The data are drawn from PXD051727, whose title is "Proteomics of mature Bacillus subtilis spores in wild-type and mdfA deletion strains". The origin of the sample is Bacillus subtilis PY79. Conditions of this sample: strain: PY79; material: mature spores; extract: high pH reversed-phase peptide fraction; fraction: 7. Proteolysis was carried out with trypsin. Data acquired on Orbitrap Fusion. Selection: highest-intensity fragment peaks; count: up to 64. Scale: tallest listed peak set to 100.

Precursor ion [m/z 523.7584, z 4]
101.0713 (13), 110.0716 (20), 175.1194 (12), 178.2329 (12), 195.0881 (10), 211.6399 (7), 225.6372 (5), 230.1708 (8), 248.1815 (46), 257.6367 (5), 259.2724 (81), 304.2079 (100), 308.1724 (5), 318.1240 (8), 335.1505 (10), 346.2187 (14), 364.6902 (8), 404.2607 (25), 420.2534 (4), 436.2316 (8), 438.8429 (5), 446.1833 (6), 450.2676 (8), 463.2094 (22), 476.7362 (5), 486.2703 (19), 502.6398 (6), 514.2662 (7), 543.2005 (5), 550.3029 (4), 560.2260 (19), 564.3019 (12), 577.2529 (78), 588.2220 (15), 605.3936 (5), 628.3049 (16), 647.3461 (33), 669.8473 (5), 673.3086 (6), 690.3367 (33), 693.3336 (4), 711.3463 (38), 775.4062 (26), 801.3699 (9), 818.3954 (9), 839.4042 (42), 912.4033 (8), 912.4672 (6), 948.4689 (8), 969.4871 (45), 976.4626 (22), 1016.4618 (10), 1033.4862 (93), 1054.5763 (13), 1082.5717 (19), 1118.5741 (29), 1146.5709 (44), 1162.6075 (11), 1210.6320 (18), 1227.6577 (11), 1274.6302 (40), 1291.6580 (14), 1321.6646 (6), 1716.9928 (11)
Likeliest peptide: [TMT6plex]-M[Oxidation]HNT[Dehydrated]QHGLQQLNQC[Carbamidomethyl]R (confidence 0.55); or [TMT6plex]-MH[Oxidation]NT[Dehydrated]QHGLQQLNQC[Carbamidomethyl]R (confidence 0.35)
From protein: Uncharacterized protein YxeD (yxeD, P54943)
Location: 1-15
Annotation (best match):
101.0713 13 imm. Q
110.0716 20 imm. H
175.1194 12 y1
178.2329 12 ?
195.0881 10 int. HG
211.6399 7 ?
225.6372 5 ?
230.1708 8 intact tag
248.1815 46 ?
257.6367 5 b2(2+)
259.2724 81 ?
304.2079 100 ?
308.1724 5 int. HGL
318.1240 8 y2-NH3
335.1505 10 y2
346.2187 14 ?
364.6902 8 ?
404.2607 25 ?
420.2534 4 ?
436.2316 8 int. QHGL
438.8429 5 ?
446.1833 6 y3-NH3
450.2676 8 b2-CH4SO
463.2094 22 y3
476.7362 5 ?
486.2703 19 a2
502.6398 6 ?
514.2662 7 b2
543.2005 5 ?
550.3029 4 ?
560.2260 19 y4-NH3
564.3019 12 ?
577.2529 78 y4
588.2220 15 ?
605.3936 5 ?
628.3049 16 b3
647.3461 33 b4-CH4SO
669.8473 5 ?
673.3086 6 y5-NH3
690.3367 33 y5
693.3336 4 b4-H2O
711.3463 38 b4
775.4062 26 b5-CH4SO
801.3699 9 y6-NH3
818.3954 9 y6
839.4042 42 b5
912.4033 8 ?
912.4672 6 b6-CH4SO
948.4689 8 a6
969.4871 45 b7-CH4SO
976.4626 22 b6
1016.4618 10 b7-NH3
1033.4862 93 b7
1054.5763 13 ?
1082.5717 19 b8-CH4SO
1118.5741 29 a8
1146.5709 44 b8
1162.6075 11 ?
1210.6320 18 b9-CH4SO
1227.6577 11 ?
1274.6302 40 b9
1291.6580 14 ?
1321.6646 6 ?
1716.9928 11 ?